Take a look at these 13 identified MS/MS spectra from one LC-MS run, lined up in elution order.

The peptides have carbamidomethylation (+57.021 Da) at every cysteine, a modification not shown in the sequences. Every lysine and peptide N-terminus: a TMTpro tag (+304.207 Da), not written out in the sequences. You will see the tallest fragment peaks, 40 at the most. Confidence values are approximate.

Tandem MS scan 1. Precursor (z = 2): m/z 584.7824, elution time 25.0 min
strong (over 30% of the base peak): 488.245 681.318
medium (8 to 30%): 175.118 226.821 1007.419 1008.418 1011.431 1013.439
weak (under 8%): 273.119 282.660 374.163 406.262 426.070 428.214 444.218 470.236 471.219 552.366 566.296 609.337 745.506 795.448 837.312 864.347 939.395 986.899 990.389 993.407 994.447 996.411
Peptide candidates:
- TCDPTDR 85%
Share of listed intensity explained: 60%
Fragment annotation: 175.12 -> y1 | 488.25 -> y4 | 406.26 -> b1 | 566.30 -> b2 | 681.32 -> b3 | 994.45 -> b6 | 273.12 -> y2-NH3 | 374.16 -> y3-NH3 | 470.24 -> y4-H2O | 471.22 -> y4-NH3

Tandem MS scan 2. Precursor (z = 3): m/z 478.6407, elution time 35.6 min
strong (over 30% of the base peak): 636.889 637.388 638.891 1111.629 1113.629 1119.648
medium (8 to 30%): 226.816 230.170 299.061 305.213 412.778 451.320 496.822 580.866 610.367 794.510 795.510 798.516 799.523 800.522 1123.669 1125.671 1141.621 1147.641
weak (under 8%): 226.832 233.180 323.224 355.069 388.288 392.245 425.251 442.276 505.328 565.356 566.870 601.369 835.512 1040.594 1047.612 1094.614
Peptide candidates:
- SKPAPAVR 90%
Share of listed intensity explained: 14%
Fragment annotation: 442.28 -> y4 | 610.37 -> y6 | 392.25 -> b1 | 412.78 -> b2²⁺ | 496.82 -> b4²⁺ | 580.87 -> b6²⁺ | 425.25 -> y4-NH3 | 305.21 -> whole tag

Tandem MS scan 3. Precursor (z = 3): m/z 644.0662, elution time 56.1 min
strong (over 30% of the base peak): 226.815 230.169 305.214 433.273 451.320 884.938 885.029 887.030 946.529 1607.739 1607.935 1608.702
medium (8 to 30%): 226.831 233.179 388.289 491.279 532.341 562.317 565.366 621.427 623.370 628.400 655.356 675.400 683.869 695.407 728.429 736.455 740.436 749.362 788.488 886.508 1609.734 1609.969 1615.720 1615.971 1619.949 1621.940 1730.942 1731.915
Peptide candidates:
- GEALLSKGDK 90%
Share of listed intensity explained: 17%
Fragment annotation: 451.32 -> y1 | 623.37 -> y3 | 628.40 -> y6²⁺ | 491.28 -> b2 | 562.32 -> b3 | 675.40 -> b4 | 788.49 -> b5 | 740.44 -> b9²⁺ | 305.21 -> whole tag

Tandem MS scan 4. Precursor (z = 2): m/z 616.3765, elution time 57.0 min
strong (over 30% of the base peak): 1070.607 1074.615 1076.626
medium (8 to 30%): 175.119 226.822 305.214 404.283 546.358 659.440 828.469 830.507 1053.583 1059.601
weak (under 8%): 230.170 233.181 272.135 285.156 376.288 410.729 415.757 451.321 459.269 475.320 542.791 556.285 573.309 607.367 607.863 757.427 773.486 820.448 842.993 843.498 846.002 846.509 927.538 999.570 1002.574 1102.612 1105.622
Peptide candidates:
- VAALNGLNR 99%
Share of listed intensity explained: 31%
Fragment annotation: 175.12 -> y1 | 459.27 -> y4 | 573.31 -> y5 | 757.43 -> y7 | 828.47 -> y8 | 404.28 -> b1 | 475.32 -> b2 | 546.36 -> b3 | 659.44 -> b4 | 773.49 -> b5 | 830.51 -> b6 | 272.14 -> y2-NH3 | 556.29 -> y5-NH3 | 376.29 -> a1 | 607.37 -> p-H2O²⁺ | 607.86 -> p-NH3²⁺ | 285.16 -> LNG internal | 305.21 -> whole tag

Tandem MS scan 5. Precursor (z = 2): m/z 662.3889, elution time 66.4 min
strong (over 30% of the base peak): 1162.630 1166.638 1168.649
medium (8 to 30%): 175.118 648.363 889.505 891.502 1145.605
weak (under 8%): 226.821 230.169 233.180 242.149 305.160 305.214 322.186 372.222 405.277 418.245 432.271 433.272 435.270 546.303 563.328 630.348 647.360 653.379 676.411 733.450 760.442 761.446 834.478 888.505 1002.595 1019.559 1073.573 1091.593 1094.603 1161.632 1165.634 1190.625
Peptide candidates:
- QGGTLQLFR 99%
Share of listed intensity explained: 26%
Fragment annotation: 175.12 -> y1 | 322.19 -> y2 | 435.27 -> y3 | 563.33 -> y4 | 676.41 -> y5 | 834.48 -> y7 | 891.50 -> y8 | 433.27 -> b1 | 648.36 -> b4 | 761.45 -> b5 | 889.51 -> b6 | 1002.60 -> b7 | 305.16 -> y2-NH3 | 418.25 -> y3-NH3 | 546.30 -> y4-NH3 | 630.35 -> b4-H2O | 405.28 -> a1 | 733.45 -> a5 | 653.38 -> p-H2O²⁺ | 305.21 -> whole tag

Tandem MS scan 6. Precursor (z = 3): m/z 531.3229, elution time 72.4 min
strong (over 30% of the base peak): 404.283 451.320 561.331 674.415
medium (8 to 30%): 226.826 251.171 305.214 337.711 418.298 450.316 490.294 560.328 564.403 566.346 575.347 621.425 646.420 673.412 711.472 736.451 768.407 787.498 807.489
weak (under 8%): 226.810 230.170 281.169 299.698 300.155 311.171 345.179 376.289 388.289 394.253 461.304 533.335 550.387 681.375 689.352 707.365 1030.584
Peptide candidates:
- VPPLLSDDK 99%
Share of listed intensity explained: 28%
Fragment annotation: 451.32 -> y1 | 566.35 -> y2 | 681.38 -> y3 | 768.41 -> y4 | 404.28 -> b1 | 711.47 -> b4 | 376.29 -> a1 | 305.21 -> whole tag
Probably co-isolated: GVNVLADAVK, 3+, precursor 532.00. Ions: 461.30 -> b2 | 550.39 -> y2 | 575.35 -> b3 | 621.43 -> y3 | 674.42 -> b4 | 736.45 -> y4 | 787.50 -> b5 | 807.49 -> y5

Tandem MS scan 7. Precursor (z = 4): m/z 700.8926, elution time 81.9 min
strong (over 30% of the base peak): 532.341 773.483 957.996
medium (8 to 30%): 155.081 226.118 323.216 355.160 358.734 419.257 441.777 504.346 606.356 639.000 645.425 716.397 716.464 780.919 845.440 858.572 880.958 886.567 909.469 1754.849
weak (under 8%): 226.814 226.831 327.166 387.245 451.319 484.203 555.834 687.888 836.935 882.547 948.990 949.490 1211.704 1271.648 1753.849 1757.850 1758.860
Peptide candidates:
- NIIAGLPGAEEGYTLDQFRK 99%
Share of listed intensity explained: 87%
Fragment annotation: 451.32 -> y1 | 882.55 -> y4 | 441.78 -> y4²⁺ | 555.83 -> y6²⁺ | 1211.70 -> y7 | 606.36 -> y7²⁺ | 687.89 -> y8²⁺ | 716.40 -> y9²⁺ | 780.92 -> y10²⁺ | 845.44 -> y11²⁺ | 880.96 -> y12²⁺ | 909.47 -> y13²⁺ | 958.00 -> y14²⁺ | 639.00 -> y14³⁺ | 419.26 -> b1 | 532.34 -> b2 | 645.43 -> b3 | 716.46 -> b4 | 773.48 -> b5 | 886.57 -> b6 | 836.94 -> y11-NH3²⁺ | 948.99 -> y14-H2O²⁺ | 949.49 -> y14-NH3²⁺ | 504.35 -> a2 | 858.57 -> a6 | 155.08 -> PG internal | 226.12 -> PGA internal | 355.16 -> PGAE internal | 484.20 -> PGAEE internal

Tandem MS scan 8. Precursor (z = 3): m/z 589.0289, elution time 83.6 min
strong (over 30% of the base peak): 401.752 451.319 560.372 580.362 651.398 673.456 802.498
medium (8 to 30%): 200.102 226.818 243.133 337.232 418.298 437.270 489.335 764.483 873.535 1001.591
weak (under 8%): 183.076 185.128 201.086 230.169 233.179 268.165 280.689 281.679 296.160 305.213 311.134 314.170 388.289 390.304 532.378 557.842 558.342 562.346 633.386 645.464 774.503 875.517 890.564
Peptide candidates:
- LAALEAQLAEK 99%
Share of listed intensity explained: 84%
Fragment annotation: 451.32 -> y1 | 580.36 -> y2 | 651.40 -> y3 | 764.48 -> y4 | 418.30 -> b1 | 489.34 -> b2 | 560.37 -> b3 | 673.46 -> b4 | 802.50 -> b5 | 873.54 -> b6 | 1001.59 -> b7 | 562.35 -> y2-H2O | 281.68 -> y2-H2O²⁺ | 633.39 -> y3-H2O | 875.52 -> y5-NH3 | 390.30 -> a1 | 532.38 -> a3 | 645.46 -> a4 | 774.50 -> a5 | 183.08 -> EA-H2O internal | 185.13 -> AL internal | 200.10 -> AQ internal | 201.09 -> EA internal | 243.13 -> LE internal | 296.16 -> ALE-H2O internal | 314.17 -> ALE internal | 305.21 -> whole tag

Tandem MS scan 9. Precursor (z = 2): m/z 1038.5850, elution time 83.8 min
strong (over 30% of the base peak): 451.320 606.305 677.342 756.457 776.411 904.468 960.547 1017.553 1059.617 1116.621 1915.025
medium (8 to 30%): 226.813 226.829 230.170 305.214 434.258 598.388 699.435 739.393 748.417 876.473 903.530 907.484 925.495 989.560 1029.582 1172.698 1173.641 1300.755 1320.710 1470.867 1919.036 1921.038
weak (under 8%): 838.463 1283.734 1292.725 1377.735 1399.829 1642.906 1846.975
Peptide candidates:
- EGDAVQLVGFGTFK 99%
Share of listed intensity explained: 84%
Fragment annotation: 451.32 -> y1 | 598.39 -> y2 | 699.44 -> y3 | 756.46 -> y4 | 903.53 -> y5 | 960.55 -> y6 | 1059.62 -> y7 | 1172.70 -> y8 | 1300.76 -> y9 | 1399.83 -> y10 | 1470.87 -> y11 | 1642.91 -> y13 | 434.26 -> b1 | 606.31 -> b3 | 677.34 -> b4 | 776.41 -> b5 | 904.47 -> b6 | 1017.55 -> b7 | 1116.62 -> b8 | 1173.64 -> b9 | 1320.71 -> b10 | 1377.74 -> b11 | 1283.73 -> y9-NH3 | 748.42 -> a5 | 876.47 -> a6 | 989.56 -> a7 | 1029.58 -> p-H2O²⁺ | 305.21 -> whole tag

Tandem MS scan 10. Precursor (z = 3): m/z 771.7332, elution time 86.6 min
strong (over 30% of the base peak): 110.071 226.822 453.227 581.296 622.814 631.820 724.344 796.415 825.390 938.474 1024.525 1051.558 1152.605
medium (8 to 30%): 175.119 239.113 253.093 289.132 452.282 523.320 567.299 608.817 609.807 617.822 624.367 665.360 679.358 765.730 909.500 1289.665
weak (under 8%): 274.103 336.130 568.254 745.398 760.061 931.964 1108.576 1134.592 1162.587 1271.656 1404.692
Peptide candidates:
- FATGDIDHTLLTGVDFMR 99%
Share of listed intensity explained: 84%
Fragment annotation: 175.12 -> y1 | 453.23 -> y3 | 568.25 -> y4 | 724.34 -> y6 | 825.39 -> y7 | 938.47 -> y8 | 1051.56 -> y9 | 1152.61 -> y10 | 1289.67 -> y11 | 1404.69 -> y12 | 452.28 -> b1 | 523.32 -> b2 | 624.37 -> b3 | 796.42 -> b5 | 909.50 -> b6 | 1024.53 -> b7 | 581.30 -> b8²⁺ | 631.82 -> b9²⁺ | 289.13 -> y2-NH3 | 1134.59 -> y10-H2O | 1271.66 -> y11-H2O | 622.81 -> b9-H2O²⁺ | 679.36 -> b10-H2O²⁺ | 765.73 -> p-H2O³⁺ | 239.11 -> HT internal | 253.09 -> DH internal | 274.10 -> TGD internal | 110.07 -> imm(H)

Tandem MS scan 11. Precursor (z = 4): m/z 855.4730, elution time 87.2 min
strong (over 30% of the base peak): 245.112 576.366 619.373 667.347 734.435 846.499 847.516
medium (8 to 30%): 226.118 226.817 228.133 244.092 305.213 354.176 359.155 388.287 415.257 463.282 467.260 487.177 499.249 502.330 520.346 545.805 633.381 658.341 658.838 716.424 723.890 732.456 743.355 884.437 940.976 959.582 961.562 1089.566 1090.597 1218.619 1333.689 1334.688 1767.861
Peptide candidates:
- GGTVLNIPQQLILPDTVHEGIVINSAEMR 90%
Share of listed intensity explained: 38%
Fragment annotation: 1089.57 -> y10 | 1218.62 -> y11 | 1767.86 -> y16 | 884.44 -> y16²⁺ | 940.98 -> y17²⁺ | 619.37 -> b4 | 732.46 -> b5 | 846.50 -> b6 | 959.58 -> b7 | 245.11 -> y4-NH3²⁺ | 354.18 -> PQQ internal | 467.26 -> IPQQ internal | 305.21 -> whole tag

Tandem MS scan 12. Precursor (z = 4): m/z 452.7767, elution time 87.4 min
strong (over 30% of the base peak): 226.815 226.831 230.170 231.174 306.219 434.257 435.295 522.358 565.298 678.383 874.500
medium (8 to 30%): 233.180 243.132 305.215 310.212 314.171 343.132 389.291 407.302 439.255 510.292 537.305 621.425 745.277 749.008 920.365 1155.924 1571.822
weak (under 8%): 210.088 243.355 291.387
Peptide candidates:
- EMLPVLEAVAK 99%
Share of listed intensity explained: 56%
Fragment annotation: 522.36 -> y2 | 621.43 -> y3 | 434.26 -> b1 | 565.30 -> b2 | 678.38 -> b3 | 874.50 -> b5 | 537.31 -> a2 | 243.13 -> LE internal | 310.21 -> LPV internal | 314.17 -> LEA internal | 439.26 -> PVLE internal | 510.29 -> PVLEA internal | 305.22 -> whole tag

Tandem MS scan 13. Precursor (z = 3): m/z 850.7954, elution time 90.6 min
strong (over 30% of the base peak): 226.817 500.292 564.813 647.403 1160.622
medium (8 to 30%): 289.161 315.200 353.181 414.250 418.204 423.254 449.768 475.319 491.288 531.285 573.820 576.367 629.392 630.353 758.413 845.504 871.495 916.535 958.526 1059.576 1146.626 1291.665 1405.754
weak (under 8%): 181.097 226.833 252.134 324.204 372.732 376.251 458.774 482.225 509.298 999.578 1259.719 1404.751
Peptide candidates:
- AVTAPTATEIMTTSIQVLENR 99%
Share of listed intensity explained: 59%
Fragment annotation: 289.16 -> y2 | 418.20 -> y3 | 531.29 -> y4 | 630.35 -> y5 | 758.41 -> y6 | 871.50 -> y7 | 958.53 -> y8 | 1059.58 -> y9 | 1160.62 -> y10 | 1291.67 -> y11 | 1404.75 -> y12 | 376.25 -> b1 | 475.32 -> b2 | 576.37 -> b3 | 647.40 -> b4 | 845.50 -> b6 | 916.54 -> b7 | 1146.63 -> b9 | 1259.72 -> b10 | 629.39 -> b4-H2O | 999.58 -> b8-H2O | 1405.75 -> y12 isotope

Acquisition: Enzymatic digestion was performed using trypsin. MS used: Orbitrap Fusion Lumos.